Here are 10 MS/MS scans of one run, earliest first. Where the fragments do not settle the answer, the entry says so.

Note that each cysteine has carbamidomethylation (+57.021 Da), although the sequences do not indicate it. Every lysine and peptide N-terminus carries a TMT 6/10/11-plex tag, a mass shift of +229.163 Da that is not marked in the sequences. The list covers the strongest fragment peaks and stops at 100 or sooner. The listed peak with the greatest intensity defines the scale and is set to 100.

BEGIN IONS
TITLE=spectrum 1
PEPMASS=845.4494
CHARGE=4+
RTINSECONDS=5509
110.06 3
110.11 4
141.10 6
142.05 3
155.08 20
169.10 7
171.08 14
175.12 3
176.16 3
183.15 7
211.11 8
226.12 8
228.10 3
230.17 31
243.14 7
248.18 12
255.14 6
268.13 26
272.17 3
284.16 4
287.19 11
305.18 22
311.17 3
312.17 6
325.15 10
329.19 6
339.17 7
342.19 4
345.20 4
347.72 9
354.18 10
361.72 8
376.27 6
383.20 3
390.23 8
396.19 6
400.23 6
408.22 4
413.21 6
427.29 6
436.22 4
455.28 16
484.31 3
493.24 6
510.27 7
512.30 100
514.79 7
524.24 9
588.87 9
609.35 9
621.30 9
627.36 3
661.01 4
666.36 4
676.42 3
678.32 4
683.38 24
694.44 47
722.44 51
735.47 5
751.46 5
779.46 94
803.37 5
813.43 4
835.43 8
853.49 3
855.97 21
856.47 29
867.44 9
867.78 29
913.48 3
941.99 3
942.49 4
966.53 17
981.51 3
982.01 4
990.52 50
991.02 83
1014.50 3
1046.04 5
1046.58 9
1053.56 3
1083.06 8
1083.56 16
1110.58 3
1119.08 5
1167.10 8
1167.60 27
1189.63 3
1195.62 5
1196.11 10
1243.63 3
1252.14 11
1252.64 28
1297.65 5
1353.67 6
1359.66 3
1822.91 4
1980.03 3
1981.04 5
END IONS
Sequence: GPAGPIGPP(ox)GPAGQPGDKGEGGSP(ox)GLP(ox)GIAGPR - 0.75
Ions assigned: 141.10 (internal-PA-CO); 155.08 (internal-GP); 169.10 (internal-PA); 171.08 (internal-P(ox)G); 175.12 (y1); 211.11 (internal-PP(ox)); 226.12 (internal-QP); 230.17 (cleaved tag); 255.14 (y2-NH3); 268.13 (internal-GPP(ox)); 272.17 (y2); 284.16 (internal-P(ox)GL); 287.19 (b1); 312.17 (y3-NH3); 325.15 (internal-GPP(ox)G); 329.19 (y3); 339.17 (internal-P(ox)GPA); 342.19 (y7^2); 354.18 (internal-PAGQ); 383.20 (y4-NH3); 396.19 (internal-P(ox)GPAG); 400.23 (y4); 427.29 (a3); 436.22 (internal-PP(ox)GPA); 455.28 (b3); 484.31 (a4); 493.24 (internal-PP(ox)GPAG); 512.30 (b4); 524.24 (internal-P(ox)GPAGQ); 609.35 (b5); 627.36 (internal-PGDK); 666.36 (y7-NH3); 683.38 (y7); 694.44 (a6); 722.44 (b6); 751.46 (a7); 779.46 (b7); 813.43 (internal-PGDKGE); 853.49 (y9); 855.97 (y16^2); 856.47 (y16^2 M+1); 867.44 (y26^3); 913.48 (y17^2); 941.99 (y18^2); 942.49 (y18^2 M+1); 966.53 (y10); 981.51 (y19-H2O^2); 982.01 (y19-NH3^2); 990.52 (y19^2); 991.02 (y19^2 M+1); 1046.04 (y20-NH3^2); 1046.58 (b10); 1053.56 (y11); 1083.06 (y21^2); 1083.56 (y21^2 M+1); 1110.58 (y12); 1167.10 (y23^2); 1167.60 (y13); 1195.62 (y24^2); 1196.11 (y24^2 M+1); 1243.63 (y25-NH3^2); 1252.14 (y25^2); 1252.64 (y25^2 M+1); 1353.67 (y15); 1980.03 (y19); 1981.04 (y19 M+1)

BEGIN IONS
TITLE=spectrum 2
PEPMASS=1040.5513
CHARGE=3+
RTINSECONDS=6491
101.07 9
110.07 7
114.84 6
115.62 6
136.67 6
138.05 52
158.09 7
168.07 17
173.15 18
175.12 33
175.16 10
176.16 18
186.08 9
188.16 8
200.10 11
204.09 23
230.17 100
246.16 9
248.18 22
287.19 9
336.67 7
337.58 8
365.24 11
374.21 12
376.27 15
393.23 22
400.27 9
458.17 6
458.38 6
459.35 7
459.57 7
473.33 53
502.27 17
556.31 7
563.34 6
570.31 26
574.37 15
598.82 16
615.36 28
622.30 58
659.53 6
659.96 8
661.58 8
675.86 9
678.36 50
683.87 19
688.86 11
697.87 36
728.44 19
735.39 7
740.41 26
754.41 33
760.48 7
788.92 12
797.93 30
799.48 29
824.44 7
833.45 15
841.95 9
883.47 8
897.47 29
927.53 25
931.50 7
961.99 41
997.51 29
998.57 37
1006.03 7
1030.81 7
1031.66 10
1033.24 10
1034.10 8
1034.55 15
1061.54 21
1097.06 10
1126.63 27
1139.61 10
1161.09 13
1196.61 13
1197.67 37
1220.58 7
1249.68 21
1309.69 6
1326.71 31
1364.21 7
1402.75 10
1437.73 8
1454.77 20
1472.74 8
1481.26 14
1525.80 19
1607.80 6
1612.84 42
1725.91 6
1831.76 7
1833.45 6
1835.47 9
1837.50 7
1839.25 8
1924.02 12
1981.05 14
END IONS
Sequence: no peptide assigned

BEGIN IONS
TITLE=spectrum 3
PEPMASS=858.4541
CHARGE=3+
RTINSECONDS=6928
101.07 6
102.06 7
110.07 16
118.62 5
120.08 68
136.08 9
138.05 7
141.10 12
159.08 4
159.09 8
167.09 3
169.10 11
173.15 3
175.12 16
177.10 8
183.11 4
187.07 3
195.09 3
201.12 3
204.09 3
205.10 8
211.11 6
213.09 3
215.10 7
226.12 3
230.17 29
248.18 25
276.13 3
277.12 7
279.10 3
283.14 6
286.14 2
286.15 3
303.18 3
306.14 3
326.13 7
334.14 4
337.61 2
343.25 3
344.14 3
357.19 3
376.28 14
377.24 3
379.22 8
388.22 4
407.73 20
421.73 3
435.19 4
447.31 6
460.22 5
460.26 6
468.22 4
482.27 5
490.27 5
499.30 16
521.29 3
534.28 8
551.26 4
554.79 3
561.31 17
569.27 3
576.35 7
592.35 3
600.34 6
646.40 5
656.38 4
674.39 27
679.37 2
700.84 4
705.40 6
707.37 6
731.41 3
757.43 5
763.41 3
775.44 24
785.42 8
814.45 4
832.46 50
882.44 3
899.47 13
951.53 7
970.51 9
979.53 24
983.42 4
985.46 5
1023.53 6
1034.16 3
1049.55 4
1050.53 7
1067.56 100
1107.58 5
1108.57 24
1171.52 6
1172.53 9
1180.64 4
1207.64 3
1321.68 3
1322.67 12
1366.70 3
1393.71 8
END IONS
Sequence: TETITGFQ(deam)VDAIPANGQTPVQR - 0.98
Modified residues: deamidation on Q8
Error: +2.7 ppm
From protein: Fibronectin (Fn1, P11276)
Ions assigned: 101.07 (imm Q); 102.06 (imm E); 120.08 (imm F); 141.10 (internal-PA-CO); 159.08 (internal-TG); 169.10 (internal-PA); 175.12 (y1); 177.10 (internal-GF-CO); 187.07 (internal-DA); 205.10 (internal-GF); 215.10 (internal-VD); 230.17 (cleaved tag); 277.12 (internal-FQ(deam)); 283.14 (internal-PAN); 286.15 (y2-NH3); 303.18 (y2); 306.14 (internal-TGF); 334.14 (internal-GFQ(deam)); 344.14 (internal-Q(deam)VD); 435.19 (internal-TGFQ(deam)); 460.26 (b2); 468.22 (internal-PANGQ); 482.27 (y4-NH3); 499.30 (y4); 534.28 (y10^2); 561.31 (b3); 569.27 (internal-PANGQT); 600.34 (y5); 646.40 (a4); 656.38 (b4-H2O); 674.39 (b4); 757.43 (b5-H2O); 775.44 (b5); 785.42 (y7); 814.45 (b6-H2O); 832.46 (b6); 882.44 (y8-NH3); 899.47 (y8); 951.53 (a7); 970.51 (y9); 979.53 (b7); 1049.55 (y10-H2O); 1050.53 (y10-NH3); 1067.56 (y10); 1108.57 (b8); 1180.64 (y11); 1207.64 (b9); 1322.67 (b10); 1366.70 (y13); 1393.71 (b11)

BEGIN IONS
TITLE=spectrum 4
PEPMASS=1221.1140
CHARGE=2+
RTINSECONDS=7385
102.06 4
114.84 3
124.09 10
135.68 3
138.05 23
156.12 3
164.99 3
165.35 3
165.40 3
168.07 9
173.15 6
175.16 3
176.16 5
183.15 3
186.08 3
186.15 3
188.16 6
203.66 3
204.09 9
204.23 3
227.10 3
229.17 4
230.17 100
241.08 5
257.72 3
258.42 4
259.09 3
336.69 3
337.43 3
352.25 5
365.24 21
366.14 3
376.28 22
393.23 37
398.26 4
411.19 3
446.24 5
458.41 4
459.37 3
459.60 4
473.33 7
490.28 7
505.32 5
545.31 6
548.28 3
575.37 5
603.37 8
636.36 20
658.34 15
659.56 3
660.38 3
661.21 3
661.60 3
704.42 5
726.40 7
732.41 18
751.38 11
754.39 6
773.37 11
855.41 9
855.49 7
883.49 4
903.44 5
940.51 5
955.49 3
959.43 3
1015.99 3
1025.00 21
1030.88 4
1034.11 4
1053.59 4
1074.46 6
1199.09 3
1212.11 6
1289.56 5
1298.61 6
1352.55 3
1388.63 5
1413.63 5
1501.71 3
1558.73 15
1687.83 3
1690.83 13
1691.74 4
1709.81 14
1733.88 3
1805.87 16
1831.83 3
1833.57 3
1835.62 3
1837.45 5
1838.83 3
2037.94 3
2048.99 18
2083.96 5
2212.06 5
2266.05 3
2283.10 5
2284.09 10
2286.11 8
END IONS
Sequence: YPIEHGIITNWDDMEK with a sodium ion in place of a proton (+21.982 Da) (unlocalised) - 0.90
Ions assigned: 102.06 (imm E); 230.17 (cleaved tag); 365.24 (a1); 376.28 (y1); 393.23 (b1); 490.28 (b2); 505.32 (y2); 575.37 (a3); 603.37 (b3); 636.36 (y3); 704.42 (a4); 732.41 (b4); 751.38 (y4); 855.41 (y12^2); 903.44 (b13^2); 1015.99 (y15-H2O^2); 1025.00 (y15^2); 1074.46 (y6); 1212.11 (prec-H2O^2); 1289.56 (y8); 1690.83 (b12); 1709.81 (y12); 1805.87 (b13); 2048.99 (y15)

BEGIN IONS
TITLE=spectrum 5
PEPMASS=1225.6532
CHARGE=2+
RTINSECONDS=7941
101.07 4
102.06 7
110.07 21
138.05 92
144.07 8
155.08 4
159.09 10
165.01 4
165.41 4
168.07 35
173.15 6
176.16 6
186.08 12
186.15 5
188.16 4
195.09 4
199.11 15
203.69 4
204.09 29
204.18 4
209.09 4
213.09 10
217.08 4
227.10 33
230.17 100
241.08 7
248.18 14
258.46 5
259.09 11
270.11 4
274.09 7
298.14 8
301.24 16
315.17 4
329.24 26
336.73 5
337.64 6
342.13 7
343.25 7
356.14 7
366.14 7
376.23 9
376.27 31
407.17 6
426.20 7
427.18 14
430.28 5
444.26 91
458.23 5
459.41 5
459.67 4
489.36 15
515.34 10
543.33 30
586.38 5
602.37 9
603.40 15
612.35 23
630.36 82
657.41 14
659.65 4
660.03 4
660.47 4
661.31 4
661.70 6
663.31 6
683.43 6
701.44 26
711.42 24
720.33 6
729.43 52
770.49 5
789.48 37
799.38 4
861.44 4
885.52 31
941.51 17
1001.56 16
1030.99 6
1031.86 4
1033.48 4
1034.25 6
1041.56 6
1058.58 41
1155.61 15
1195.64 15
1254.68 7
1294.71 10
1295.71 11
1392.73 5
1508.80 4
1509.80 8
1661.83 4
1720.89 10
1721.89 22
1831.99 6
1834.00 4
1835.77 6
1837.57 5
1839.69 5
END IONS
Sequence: VDVSVPDVDVHGPDWNLK at M+1 - 0.99
Modified residues: only the fixed ones
From protein: AHNAK nucleoprotein (Ahnak, E9Q616)
Ions assigned: 110.07 (imm H); 155.08 (internal-GP); 159.09 (imm W); 195.09 (internal-HG); 213.09 (internal-PD); 230.17 (cleaved tag); 270.11 (internal-GPD); 301.24 (a1); 329.24 (b1); 376.27 (y1); 407.17 (internal-HGPD); 427.18 (internal-PDVD); 444.26 (b2); 489.36 (y2); 515.34 (a3); 543.33 (b3); 586.38 (y3-NH3); 602.37 (a4); 603.40 (y3); 612.35 (b4-H2O); 630.36 (b4); 663.31 (internal-PDVDVH); 701.44 (a5); 711.42 (b5-H2O); 729.43 (b5); 789.48 (y4); 941.51 (b7); 1001.56 (y6); 1058.58 (y7); 1155.61 (b9); 1195.64 (y8); 1254.68 (b10); 1294.71 (y9); 1295.71 (y9 M+1); 1508.80 (y11); 1509.80 (y11 M+1); 1720.89 (y13); 1721.89 (y13 M+1)

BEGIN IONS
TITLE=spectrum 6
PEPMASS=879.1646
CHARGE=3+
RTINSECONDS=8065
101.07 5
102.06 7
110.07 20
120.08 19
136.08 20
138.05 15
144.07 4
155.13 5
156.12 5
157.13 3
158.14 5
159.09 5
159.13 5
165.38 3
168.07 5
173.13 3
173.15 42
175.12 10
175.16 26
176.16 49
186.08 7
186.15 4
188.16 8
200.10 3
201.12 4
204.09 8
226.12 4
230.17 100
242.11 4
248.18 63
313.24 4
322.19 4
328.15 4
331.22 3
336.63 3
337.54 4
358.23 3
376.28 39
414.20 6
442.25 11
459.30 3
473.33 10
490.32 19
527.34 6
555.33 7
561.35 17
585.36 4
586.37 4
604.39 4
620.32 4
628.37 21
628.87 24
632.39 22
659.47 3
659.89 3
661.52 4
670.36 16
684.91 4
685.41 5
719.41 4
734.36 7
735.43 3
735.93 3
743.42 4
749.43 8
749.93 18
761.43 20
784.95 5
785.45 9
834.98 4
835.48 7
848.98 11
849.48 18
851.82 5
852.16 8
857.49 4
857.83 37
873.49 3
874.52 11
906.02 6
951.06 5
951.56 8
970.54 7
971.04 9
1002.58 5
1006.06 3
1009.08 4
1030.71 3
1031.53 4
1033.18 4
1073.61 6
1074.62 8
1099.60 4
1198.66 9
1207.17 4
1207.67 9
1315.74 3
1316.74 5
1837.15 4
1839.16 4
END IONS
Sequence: M(ox)EIDLKDLEAQIEAANK at M+1 - 0.90
Modified residues: oxidation on M1
From protein: Myosin-10 (Myh10, Q61879)
Ions assigned: 101.07 (imm Q); 102.06 (imm E); 230.17 (cleaved tag); 376.28 (y1); 442.25 (b2-CH4SO); 490.32 (y2); 555.33 (b3-CH4SO); 561.35 (y3); 632.39 (y4); 670.36 (b4-CH4SO); 734.36 (b4); 743.42 (y5-H2O); 761.43 (y5); 857.49 (y6-NH3); 874.52 (y6); 951.06 (y13^2); 951.56 (y13^2 M+1); 1002.58 (y7); 1073.61 (y8); 1074.62 (y8 M+1); 1315.74 (y10); 1316.74 (y10 M+1)

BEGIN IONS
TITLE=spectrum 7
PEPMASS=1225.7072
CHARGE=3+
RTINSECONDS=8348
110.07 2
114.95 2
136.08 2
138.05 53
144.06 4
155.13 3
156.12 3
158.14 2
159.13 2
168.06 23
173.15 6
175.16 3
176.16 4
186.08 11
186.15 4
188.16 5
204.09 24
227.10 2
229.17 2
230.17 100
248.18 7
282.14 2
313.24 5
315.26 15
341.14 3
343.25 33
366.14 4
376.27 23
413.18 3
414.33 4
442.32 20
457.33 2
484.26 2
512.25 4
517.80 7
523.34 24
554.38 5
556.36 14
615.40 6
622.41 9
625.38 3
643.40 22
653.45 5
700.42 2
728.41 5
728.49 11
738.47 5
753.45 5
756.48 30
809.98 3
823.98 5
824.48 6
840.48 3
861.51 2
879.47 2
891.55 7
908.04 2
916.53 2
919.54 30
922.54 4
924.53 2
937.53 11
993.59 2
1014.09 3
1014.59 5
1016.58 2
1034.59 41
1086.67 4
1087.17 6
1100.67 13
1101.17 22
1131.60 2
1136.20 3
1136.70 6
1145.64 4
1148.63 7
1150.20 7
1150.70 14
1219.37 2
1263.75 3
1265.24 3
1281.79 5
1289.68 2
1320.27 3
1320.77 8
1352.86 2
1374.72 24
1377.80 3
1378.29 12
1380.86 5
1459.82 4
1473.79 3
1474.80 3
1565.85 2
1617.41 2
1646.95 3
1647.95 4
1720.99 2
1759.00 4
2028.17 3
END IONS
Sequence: LVNSLYPEGSKPVKVPENPPSMVFK at M+2 - 0.98
Modified residues: only the fixed ones
From protein: Transgelin (Tagln, P37804)
Ions assigned: 136.08 (imm Y); 227.10 (internal-PE); 230.17 (cleaved tag); 282.14 (internal-PPS); 315.26 (a1); 341.14 (internal-PEN); 343.25 (b1); 376.27 (y1); 413.18 (internal-PPSM); 414.33 (a2); 442.32 (b2); 457.33 (internal-VK); 512.25 (internal-PPSMV); 517.80 (y7^2); 523.34 (y2); 554.38 (internal-KPV); 556.36 (b3); 615.40 (a4); 622.41 (y3); 625.38 (b4-H2O); 643.40 (b4); 653.45 (internal-PVKV); 728.41 (internal-PEGSK); 728.49 (a5); 738.47 (b5-H2O); 753.45 (y4); 756.48 (b5); 823.98 (b11^2); 824.48 (b11^2 M+1); 840.48 (y5); 891.55 (a6); 919.54 (b6); 937.53 (y6); 1014.09 (y14^2); 1014.59 (y14^2 M+1); 1034.59 (y7); 1100.67 (b14^2); 1101.17 (b14^2 M+1); 1131.60 (y8-NH3); 1145.64 (b8); 1148.63 (y8); 1150.20 (b15^2); 1150.70 (b15^2 M+1); 1219.37 (prec-NH3^3); 1289.68 (b10); 1320.27 (b18^2); 1320.77 (b18^2 M+1); 1374.72 (y10); 1377.80 (y19^2); 1378.29 (y19^2 M+1); 1473.79 (y11); 1474.80 (y11 M+1); 1646.95 (b11); 1647.95 (b11 M+1)

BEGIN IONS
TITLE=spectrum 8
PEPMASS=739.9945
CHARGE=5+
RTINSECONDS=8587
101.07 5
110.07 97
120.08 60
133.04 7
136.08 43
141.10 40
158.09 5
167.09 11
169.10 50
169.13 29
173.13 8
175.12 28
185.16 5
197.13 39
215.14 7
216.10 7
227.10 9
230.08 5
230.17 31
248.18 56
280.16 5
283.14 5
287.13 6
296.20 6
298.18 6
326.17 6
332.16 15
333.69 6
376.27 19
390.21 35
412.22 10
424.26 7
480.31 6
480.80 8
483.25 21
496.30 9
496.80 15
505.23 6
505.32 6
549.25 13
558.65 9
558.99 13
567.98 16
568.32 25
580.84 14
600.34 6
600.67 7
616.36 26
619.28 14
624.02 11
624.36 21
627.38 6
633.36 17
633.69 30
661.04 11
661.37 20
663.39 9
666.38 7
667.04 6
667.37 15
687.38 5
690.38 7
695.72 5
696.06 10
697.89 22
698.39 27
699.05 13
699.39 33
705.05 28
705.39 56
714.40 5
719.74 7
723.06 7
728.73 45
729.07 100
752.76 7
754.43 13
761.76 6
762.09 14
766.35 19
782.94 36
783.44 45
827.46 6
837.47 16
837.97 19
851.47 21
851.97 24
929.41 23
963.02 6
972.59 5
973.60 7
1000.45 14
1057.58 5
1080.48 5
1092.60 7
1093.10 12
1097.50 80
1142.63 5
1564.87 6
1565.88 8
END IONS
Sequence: MKEIAEAYLGHPVTN(deam)AVITVPAYFNDSQR at M+2 - 0.50; else MKEIAEAYLGHPVTNAVITVPAYFNDSQR at M+3 - 0.40
Ions assigned, assuming the first: 101.07 (imm Q); 110.07 (imm H); 120.08 (imm F); 136.08 (imm Y); 141.10 (internal-PA-CO); 158.09 (y1-NH3); 169.10 (internal-PA); 169.13 (internal-PV-CO); 175.12 (y1); 197.13 (internal-PV); 215.14 (internal-IT); 216.10 (internal-SQ); 230.08 (internal-ND); 230.17 (cleaved tag); 280.16 (internal-PVT-H2O); 298.18 (internal-PVT); 332.16 (internal-PAY); 390.21 (y3); 424.26 (b3^2); 480.80 (b4^2); 505.23 (y4); 549.25 (y9^2); 567.98 (b11^3); 568.32 (b11^3 M+1); 580.84 (b6^2); 600.34 (b12^3); 600.67 (b12^3 M+1); 616.36 (b7^2); 619.28 (y5); 633.36 (b13^3); 633.69 (b13^3 M+1); 667.04 (b14^3); 667.37 (b14^3 M+1); 697.89 (b8^2); 698.39 (b8^2 M+1); 705.39 (b15^3); 729.07 (b16^3); 754.43 (b9^2); 762.09 (b17^3); 766.35 (y6); 782.94 (b10^2); 783.44 (b10^2 M+1); 851.47 (b11^2); 851.97 (b11^2 M+1); 929.41 (y7); 1000.45 (y8); 1057.58 (b15^2); 1080.48 (y9-NH3); 1097.50 (y9); 1142.63 (b17^2); 1564.87 (b10); 1565.88 (b10 M+1)

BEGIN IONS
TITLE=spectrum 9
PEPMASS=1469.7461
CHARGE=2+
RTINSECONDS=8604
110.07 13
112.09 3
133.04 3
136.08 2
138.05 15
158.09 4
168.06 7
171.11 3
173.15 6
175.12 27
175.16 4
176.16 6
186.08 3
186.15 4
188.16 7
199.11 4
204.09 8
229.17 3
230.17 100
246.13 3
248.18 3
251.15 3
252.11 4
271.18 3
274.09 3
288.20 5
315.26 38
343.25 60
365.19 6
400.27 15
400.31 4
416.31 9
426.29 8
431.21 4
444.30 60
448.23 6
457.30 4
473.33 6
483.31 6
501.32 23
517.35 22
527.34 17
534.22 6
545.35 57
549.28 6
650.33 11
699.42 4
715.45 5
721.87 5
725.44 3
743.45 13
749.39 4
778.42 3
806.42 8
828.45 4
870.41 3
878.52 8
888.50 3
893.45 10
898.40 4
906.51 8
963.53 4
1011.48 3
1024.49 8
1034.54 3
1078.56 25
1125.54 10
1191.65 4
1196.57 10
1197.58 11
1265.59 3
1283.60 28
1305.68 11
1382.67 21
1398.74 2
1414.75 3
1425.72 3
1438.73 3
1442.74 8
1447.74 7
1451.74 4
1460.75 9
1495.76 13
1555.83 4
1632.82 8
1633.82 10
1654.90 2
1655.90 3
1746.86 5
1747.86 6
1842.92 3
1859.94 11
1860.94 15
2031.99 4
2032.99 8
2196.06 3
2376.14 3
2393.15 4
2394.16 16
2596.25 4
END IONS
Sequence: LTTPTYGDLNHLVSATMSGVTTCLR at M+1 - 0.90
Modified residues: only the fixed ones
Ions assigned: 110.07 (imm H); 112.09 (imm R-NH3); 133.04 (imm C(cam)); 136.08 (imm Y); 158.09 (y1-NH3); 171.11 (internal-TP-CO); 175.12 (y1); 199.11 (internal-TP); 230.17 (cleaved tag); 251.15 (internal-HL); 252.11 (internal-NH); 271.18 (y2-NH3); 288.20 (y2); 315.26 (a1); 343.25 (b1); 365.19 (internal-LNH); 416.31 (a2); 426.29 (b2-H2O); 431.21 (y3-NH3); 444.30 (b2); 448.23 (y3); 517.35 (a3); 527.34 (b3-H2O); 534.22 (internal-PTYGD); 545.35 (b3); 549.28 (y4); 650.33 (y5); 715.45 (a5); 725.44 (b5-H2O); 743.45 (b5); 749.39 (y6); 778.42 (b12^2); 806.42 (y7); 878.52 (a6); 888.50 (b6-H2O); 893.45 (y8); 906.51 (b6); 963.53 (b7); 1024.49 (y9); 1078.56 (b8); 1125.54 (y10); 1191.65 (b9); 1196.57 (y11); 1197.58 (y11 M+1); 1265.59 (y12-H2O); 1283.60 (y12); 1305.68 (b10); 1382.67 (y13); 1414.75 (a11); 1425.72 (b11-NH3); 1442.74 (b11); 1460.75 (prec-NH3^2); 1495.76 (y14); 1555.83 (b12); 1632.82 (y15); 1633.82 (y15 M+1); 1654.90 (b13); 1655.90 (b13 M+1); 1746.86 (y16); 1747.86 (y16 M+1); 1842.92 (y17-NH3); 1859.94 (y17); 1860.94 (y17 M+1); 2031.99 (y19); 2032.99 (y19 M+1); 2376.14 (y22-NH3); 2393.15 (y22); 2394.16 (y22 M+1)

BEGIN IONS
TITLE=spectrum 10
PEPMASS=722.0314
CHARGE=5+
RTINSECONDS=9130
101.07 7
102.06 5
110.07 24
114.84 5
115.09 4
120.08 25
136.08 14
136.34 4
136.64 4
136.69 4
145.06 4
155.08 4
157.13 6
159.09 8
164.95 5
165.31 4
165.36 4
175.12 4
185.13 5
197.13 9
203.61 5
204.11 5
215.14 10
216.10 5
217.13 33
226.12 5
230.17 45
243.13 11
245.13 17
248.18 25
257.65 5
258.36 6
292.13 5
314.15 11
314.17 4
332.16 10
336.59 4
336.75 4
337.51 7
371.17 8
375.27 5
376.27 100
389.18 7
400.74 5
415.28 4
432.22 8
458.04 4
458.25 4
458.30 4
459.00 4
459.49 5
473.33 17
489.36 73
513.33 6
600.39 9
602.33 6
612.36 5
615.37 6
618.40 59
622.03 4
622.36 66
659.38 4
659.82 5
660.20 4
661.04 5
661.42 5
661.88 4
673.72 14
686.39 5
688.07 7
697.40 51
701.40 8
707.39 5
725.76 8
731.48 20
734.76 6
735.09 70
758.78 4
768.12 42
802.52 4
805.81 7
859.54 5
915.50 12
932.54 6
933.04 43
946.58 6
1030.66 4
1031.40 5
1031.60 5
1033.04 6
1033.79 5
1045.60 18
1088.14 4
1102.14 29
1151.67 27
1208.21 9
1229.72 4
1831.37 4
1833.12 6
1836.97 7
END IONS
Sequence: IKEWVDKYDPGALVIPFSGALELK at M+1 - 0.99
Modified residues: only the fixed ones
From protein: Obg-like ATPase 1 (Ola1, Q9CZ30)
Ions assigned: 102.06 (imm E); 120.08 (imm F); 136.08 (imm Y); 145.06 (internal-SG); 155.08 (internal-PG); 157.13 (internal-AL-CO); 159.09 (imm W); 185.13 (internal-AL); 215.14 (internal-LE-CO); 216.10 (internal-SGA); 217.13 (internal-PF-CO); 226.12 (internal-PGA); 230.17 (cleaved tag); 243.13 (internal-LE); 245.13 (internal-PF); 292.13 (internal-FSG); 314.15 (internal-PFS-H2O); 314.17 (internal-ALE); 332.16 (internal-PFS); 376.27 (y1); 389.18 (internal-PFSG); 415.28 (b3^2); 489.36 (y2); 600.39 (y3-H2O); 615.37 (b6^2); 618.40 (y3); 622.36 (b9^3); 673.72 (b11^3); 697.40 (b12^3); 731.48 (y4); 735.09 (b13^3); 768.12 (b14^3); 802.52 (y5); 805.81 (b15^3); 859.54 (y6); 933.04 (b9^2); 946.58 (y7); 1045.60 (b12^2); 1102.14 (b13^2); 1151.67 (b14^2); 1208.21 (b15^2); 1229.72 (b6)

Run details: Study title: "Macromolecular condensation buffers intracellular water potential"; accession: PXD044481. Biological source: Mus musculus. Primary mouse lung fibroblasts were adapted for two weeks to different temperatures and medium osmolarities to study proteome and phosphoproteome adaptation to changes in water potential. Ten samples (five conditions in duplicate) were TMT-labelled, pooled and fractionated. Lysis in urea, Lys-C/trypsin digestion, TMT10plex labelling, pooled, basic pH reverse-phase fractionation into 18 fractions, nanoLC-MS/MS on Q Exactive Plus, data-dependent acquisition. Recorded for this sample: material: primary lung fibroblasts; tmt channels: control, hypoosmotic, hyperosmotic, low temperature, high temperature (duplicates) mixed in one run. Digest: trypsin. Ions fragmented via HCD.